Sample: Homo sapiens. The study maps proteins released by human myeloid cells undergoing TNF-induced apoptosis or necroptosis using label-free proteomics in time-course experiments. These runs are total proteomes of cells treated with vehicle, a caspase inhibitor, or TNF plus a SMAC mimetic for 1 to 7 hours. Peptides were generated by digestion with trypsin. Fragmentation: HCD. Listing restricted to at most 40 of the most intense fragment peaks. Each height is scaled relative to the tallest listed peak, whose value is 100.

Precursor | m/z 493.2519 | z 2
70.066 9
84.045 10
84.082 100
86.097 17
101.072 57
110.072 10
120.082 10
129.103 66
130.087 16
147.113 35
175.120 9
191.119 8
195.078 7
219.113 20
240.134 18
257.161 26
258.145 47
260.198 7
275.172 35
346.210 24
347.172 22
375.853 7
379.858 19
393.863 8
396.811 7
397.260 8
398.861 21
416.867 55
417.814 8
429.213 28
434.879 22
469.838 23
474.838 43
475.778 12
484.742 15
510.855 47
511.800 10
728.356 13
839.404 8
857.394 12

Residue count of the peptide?
It contains 8 residues.

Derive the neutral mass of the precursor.
It is 984.489 Da, since (m/z − 1.00728) × 2 gives that value.

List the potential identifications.
KESEDHLK 0.99

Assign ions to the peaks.
84.082 → Imm-K-NH3
129.103 → y1-H2O
258.145 → b2
147.113 → y1
240.134 → b2-H2O
86.097 → Imm-L/I
130.087 → y1-NH3
484.742 → precursor-NH3++
728.356 → y6
857.394 → y7
110.072 → Imm-H
84.045 → Imm-E-H2O
397.260 → y3
839.404 → b7
260.198 → y2

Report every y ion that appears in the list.
y1, y2, y3, y6 and y7.

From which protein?
ETS-related transcription factor Elf-1 (ELF1, P32519), residues 572 to 579.

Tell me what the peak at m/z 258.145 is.
The ion b2 gives the peak at m/z 258.145; it corresponds to the first 2 residues (KE), charge 1+.